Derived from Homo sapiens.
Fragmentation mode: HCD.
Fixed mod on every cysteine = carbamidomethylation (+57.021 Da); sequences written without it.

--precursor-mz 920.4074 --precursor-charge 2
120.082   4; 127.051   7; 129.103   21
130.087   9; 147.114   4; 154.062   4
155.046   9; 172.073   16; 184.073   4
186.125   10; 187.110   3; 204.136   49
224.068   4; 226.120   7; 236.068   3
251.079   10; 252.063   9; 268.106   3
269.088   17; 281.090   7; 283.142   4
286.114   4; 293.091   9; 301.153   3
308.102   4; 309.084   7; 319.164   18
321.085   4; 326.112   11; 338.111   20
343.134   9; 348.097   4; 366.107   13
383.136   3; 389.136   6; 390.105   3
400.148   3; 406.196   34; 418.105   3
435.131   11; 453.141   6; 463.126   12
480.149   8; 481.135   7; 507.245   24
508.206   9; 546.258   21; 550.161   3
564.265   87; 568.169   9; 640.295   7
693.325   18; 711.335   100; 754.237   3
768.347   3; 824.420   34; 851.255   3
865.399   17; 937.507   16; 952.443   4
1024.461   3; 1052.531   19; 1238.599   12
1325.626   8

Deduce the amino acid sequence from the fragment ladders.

The 2+ precursor at m/z 920.4074 corresponds to a neutral mass of 1838.800 Da.

Stepping through the y ions from the C-terminus, beginning from water plus a proton (19.018):
y1 147.114: +128.096 = K
y2 204.136: +57.022 = G
y3 319.164: +115.028 = D
y4 406.196: +87.032 = S
y5 507.245: +101.049 = T
y6 564.265: +57.020 = G
y7 711.335: +147.070 = F
y8 824.420: +113.085 = L/I
y9 937.507: +113.087 = L/I
y10 1052.531: +115.024 = D
y(n) 1238.599: +186.068 = a gap that may be W, or A + D, or E + G (this step gives no order)
y(n) 1325.626: +87.027 = S
Last y -> MH+ (whole peptide): 514.18 = an open gap

b series (read from the N-terminus; start 1.007, a proton):
b2 172.073: +171.066 = a gap that may be G + N (this step gives no order)
b3 286.114: +114.041 = N
b4 343.134: +57.020 = G

The complement of y 1325.626 lies 172.05 from b 343.134: a gap that may be D + G (this step gives no order)

Reading, N- to C-terminus: [171.066 Da]NG[172.05 Da]S[186.068 Da]DLLFGTSDGK (unresolved stretches are given as masses). I and L are not distinguished.

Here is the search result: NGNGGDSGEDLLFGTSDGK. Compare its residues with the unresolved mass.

Gap 171.066 -> NG (171.064)
Gap 172.05 -> GD (172.048)
Gap 186.068 -> GE (186.064)
Peptide mass: 1838.792 Da (calculated).

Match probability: 99%
Peaks accounted for:
* 120.082 = Imm-F
* 129.103 = y(1)-H2O
* 130.087 = y(1)-NH3
* 147.114 = y(1)
* 154.062 = b(2)-H2O
* 155.046 = b(2)-NH3
* 172.073 = b(2)
* 186.125 = y(2)-H2O
* 187.110 = y(2)-NH3
* 204.136 = y(2)
* 268.106 = b(3)-H2O
* 269.088 = b(3)-NH3
* 286.114 = b(3)
* 301.153 = y(3)-H2O
* 319.164 = y(3)
* 326.112 = b(4)-NH3
* 343.134 = b(4)
* 383.136 = b(5)-NH3
* 389.136 = int DSGE
* 406.196 = y(4)
* 507.245 = y(5)
* 546.258 = y(6)-H2O
* 564.265 = y(6)
* 693.325 = y(7)-H2O
* 711.335 = y(7)
* 824.420 = y(8)
* 937.507 = y(9)
* 1052.531 = y(10)
* 1238.599 = y(12)
* 1325.626 = y(13)